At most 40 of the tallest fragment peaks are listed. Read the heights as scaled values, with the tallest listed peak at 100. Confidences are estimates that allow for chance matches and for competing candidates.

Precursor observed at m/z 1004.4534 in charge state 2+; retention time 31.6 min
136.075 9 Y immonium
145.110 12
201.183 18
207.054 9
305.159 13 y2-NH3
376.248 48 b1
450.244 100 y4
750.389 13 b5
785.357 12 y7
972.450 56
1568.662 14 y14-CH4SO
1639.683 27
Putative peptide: [iTRAQ8plex]-ASSAEM[Oxidation]YYGYDGAFR
Conf.: 0.90
Modifications: an iTRAQ 8-plex tag on the N-terminus and oxidation on M6; Chemical formula: C82[13C]7H126N21[15N]O29S; Cleavages seen: 4 of 14; Protein's organism: Ctenopharyngodon idella; Residues the ladder does not order: S2-E5, M6-Y8, G9-D11, G12-R15

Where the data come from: Enzymatic digestion was performed using trypsin. Source instrument: Q Exactive.